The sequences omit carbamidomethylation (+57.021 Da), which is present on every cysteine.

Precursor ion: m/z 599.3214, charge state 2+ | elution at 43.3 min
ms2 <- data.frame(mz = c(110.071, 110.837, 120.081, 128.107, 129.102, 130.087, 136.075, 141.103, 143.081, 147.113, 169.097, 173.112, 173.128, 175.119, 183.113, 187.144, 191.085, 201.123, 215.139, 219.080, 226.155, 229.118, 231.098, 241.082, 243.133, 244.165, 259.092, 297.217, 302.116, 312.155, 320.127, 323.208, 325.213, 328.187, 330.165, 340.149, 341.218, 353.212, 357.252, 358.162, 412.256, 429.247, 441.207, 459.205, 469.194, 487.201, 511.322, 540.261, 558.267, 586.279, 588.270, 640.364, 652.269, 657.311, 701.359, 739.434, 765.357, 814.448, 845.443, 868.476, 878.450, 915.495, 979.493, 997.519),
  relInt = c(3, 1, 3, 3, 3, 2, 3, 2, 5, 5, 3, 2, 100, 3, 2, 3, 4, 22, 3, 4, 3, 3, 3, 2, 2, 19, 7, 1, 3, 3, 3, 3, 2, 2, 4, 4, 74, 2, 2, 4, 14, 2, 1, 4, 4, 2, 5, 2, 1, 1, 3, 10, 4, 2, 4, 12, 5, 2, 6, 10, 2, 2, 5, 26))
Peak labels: y1+ 147.113 | y2+ 244.165 | y3+ 341.218 | y4+ 412.256 | y5+ 511.322 | y6+ 640.364 | y7+ 739.434 | y8+ 868.476 | y9+ 997.519 | b2+ 201.123 | b3+ 330.165 | b4+ 459.205 | y1-H2O+ 129.102 | y1-NH3+ 130.087 | y2-H2O+ 226.155 | y3-H2O+ 323.208 | b2-H2O+ 183.113 | b3-H2O+ 312.155 | b5-H2O+ 540.261 | a2+ 173.128 | AP-CO internal 141.103 | AP internal 169.097 | IE-CO internal 215.139 | EV internal 229.118 | EE-CO internal 231.098 | EE-H2O internal 241.082 | IE internal 243.133 | EE internal 259.092 | VEV internal 328.187 | EEV-H2O internal 340.149 | EEV internal 358.162 | EEVE internal 487.201
Ranking:
  SIEEVEVAPPK (prob. 99%)
PTMs: none
Monoisotopic mass: 1196.6289 Da
Share of listed intensity explained: 80%
Bond coverage: 9 of 10
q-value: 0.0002
Measured neutral mass: 1196.628 Da
Specificity: one end was not made by the enzyme
Stretches of unproven order: S1-I2

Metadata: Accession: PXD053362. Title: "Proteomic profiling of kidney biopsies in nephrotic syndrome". Taxonomy: Homo sapiens. Sample conditions: material: laser-microdissected kidney biopsy tissue (FFPE); clinical group: idiopathic nephrotic syndrome. Proteins were proteolysed with trypsin. The spectra come from Orbitrap Exploris 480, and fragmentation was by HCD.